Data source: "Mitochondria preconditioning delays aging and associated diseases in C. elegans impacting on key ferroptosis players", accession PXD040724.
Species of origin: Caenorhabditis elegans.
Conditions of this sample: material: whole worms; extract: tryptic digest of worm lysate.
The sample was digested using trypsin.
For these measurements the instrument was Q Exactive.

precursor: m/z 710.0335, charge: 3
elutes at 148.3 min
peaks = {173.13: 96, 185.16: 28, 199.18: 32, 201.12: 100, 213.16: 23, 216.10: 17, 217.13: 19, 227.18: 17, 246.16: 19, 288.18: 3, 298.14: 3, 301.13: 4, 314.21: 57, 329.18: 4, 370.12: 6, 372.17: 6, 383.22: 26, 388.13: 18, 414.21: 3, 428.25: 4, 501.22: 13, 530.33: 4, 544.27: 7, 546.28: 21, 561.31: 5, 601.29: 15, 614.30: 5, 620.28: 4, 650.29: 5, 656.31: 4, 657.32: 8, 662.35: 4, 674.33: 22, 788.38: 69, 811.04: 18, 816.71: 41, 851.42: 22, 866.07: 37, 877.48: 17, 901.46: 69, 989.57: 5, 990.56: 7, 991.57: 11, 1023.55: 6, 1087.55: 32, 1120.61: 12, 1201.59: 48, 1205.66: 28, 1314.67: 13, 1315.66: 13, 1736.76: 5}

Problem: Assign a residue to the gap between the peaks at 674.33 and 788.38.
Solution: The distance between the peaks is 114.05, which fits the residue mass of asparagine (N), 114.04.

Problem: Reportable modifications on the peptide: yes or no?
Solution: Modifications to report: none.

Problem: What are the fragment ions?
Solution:
m/z 246.16: y2+ +AR
m/z 383.22: y3+ +H
m/z 546.28: y4+ +Y
m/z 674.33: y5+ +Q
m/z 788.38: y6+ +N
m/z 901.46: y7+ +L
m/z 1087.55: y8+ +W
m/z 544.27: y8++
m/z 1201.59: y9+ +N
m/z 601.29: y9++
m/z 1314.67: y10+ +I
m/z 201.12: b2+ +SL
m/z 314.21: b3+ +L
m/z 173.13: a2+
m/z 199.18: internal LL-CO
m/z 227.18: internal LL
m/z 301.13: internal NW
m/z 370.12: internal EEE-H2O
m/z 372.17: internal IEE
m/z 388.13: internal EEE
m/z 501.22: internal IEEE
m/z 1315.66: y10+ isotope

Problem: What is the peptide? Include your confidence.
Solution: SLLIEEEINWLNQYHAR
Assignment confidence: 0.99

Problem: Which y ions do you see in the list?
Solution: y2, y3, y4, y5, y6, y7, y8, y9 and y10.

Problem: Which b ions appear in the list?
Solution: b2 and b3.

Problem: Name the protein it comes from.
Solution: Xaa-Pro aminopeptidase app-1 (app-1, O44750), residues 572 to 588.